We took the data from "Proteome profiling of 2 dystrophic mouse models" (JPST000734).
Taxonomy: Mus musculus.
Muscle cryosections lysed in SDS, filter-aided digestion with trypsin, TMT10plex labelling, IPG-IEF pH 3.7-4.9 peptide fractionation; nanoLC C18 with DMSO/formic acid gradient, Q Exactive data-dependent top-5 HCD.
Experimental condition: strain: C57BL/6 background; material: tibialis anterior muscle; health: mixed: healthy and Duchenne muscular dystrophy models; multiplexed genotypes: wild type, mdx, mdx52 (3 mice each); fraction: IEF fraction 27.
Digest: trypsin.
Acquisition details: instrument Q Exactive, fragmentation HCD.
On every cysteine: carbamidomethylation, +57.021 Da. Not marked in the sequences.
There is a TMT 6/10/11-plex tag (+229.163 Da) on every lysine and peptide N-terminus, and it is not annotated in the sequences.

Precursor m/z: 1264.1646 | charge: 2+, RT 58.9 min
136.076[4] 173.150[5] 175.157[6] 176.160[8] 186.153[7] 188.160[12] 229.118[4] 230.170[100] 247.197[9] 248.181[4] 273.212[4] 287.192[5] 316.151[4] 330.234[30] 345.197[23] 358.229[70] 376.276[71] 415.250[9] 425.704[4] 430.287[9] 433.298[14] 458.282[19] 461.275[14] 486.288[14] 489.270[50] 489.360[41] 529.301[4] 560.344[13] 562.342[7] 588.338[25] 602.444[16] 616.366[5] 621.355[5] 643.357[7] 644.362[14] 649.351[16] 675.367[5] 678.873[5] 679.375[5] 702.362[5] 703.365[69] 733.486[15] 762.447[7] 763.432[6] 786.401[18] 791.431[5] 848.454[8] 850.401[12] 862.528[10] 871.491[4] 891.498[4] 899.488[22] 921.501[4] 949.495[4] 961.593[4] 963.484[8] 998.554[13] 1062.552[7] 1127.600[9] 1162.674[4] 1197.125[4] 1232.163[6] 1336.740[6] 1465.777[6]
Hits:
  QMVDM(ox)LVESSSNVEMILK	firm, 99%
Mods: oxidation on M5
Elemental formula: C102[13C]8H189N23[15N]2O35S3
Theoretical neutral mass: 2526.3149 Da
Precursor mass error: -0.1 ppm
Bond coverage: 15 of 17
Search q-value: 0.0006
Species: Mus musculus
Order not fixed by the main ion series: S11-N12
Peaks accounted for:
229.118	internal VE
230.170	intact tag
316.151	internal VES
330.234	a1
358.229	b1
376.276	y1
461.275	a2
489.270	b2
489.360	y2
560.344	a3
588.338	b3
602.444	y3
675.367	a4
703.365	b4
733.486	y4
786.401	b5-CH4SO
850.401	b5
862.528	y5
899.488	b6-CH4SO
961.593	y6
963.484	b6
998.554	b7-CH4SO
1062.552	b7
1127.600	b8-CH4SO
1162.674	y8
1232.163	precursor-CH4SO++
1336.740	y10
1465.777	y11